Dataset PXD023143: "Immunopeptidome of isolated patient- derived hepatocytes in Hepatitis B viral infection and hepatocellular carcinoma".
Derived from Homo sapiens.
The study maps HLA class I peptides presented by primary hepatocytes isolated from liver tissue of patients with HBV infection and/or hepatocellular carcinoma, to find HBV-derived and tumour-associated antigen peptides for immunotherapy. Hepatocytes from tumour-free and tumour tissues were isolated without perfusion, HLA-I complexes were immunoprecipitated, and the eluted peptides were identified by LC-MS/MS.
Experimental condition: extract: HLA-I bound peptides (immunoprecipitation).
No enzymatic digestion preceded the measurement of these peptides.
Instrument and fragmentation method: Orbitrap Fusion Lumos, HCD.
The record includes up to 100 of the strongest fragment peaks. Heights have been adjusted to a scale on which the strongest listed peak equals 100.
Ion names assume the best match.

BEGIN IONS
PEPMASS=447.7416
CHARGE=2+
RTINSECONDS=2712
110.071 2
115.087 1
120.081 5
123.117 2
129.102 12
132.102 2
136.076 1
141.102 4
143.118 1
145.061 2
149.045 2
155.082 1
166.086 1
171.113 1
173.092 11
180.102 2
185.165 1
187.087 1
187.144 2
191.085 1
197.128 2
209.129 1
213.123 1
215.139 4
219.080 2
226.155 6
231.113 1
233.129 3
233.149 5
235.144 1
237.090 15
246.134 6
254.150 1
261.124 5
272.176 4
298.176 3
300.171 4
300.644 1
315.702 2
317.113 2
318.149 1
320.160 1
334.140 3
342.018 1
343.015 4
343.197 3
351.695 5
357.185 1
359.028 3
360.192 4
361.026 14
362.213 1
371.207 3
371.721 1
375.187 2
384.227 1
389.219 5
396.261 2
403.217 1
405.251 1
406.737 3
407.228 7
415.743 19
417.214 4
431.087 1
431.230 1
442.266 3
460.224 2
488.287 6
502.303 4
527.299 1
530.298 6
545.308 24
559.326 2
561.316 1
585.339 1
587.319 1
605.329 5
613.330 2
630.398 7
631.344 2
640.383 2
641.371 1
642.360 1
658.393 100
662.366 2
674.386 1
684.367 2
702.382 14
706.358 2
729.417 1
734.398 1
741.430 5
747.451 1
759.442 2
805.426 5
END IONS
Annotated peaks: 658.393 [b6], 545.308 [b5], 415.743 [p-64^2+], 237.090 [y2], 702.382 [y7-64], 173.092 [y2-64], 630.398 [a6], 530.298 [int PYVGL], 488.287 [b4], 226.155 [b2], 741.430 [b7-64], 805.426 [b7], 261.124 [int PY], 389.219 [b3], 605.329 [y6-64], 417.214 [int PYVG], 360.192 [int PYV], 371.207 [b3-18], 233.129 [int PY-28], 343.197 [y4-64], 442.266 [y5-64], 219.080 [y2-18], 640.383 [b6-18], 318.149 [int GLM[Oxidation]], 136.076 [immonium Y], 641.371 [b6-17], 143.118 [int GL-28], 403.217 [b7^2+], 171.113 [int GL], 320.160 [int YVG], 209.129 [b2-17], 527.299 [b5-18]
Proposed peptide: KPYVGLM[Oxidation]A - 0.99
Chemical formula: C41H67N9O11S
Bond coverage: 6 of 7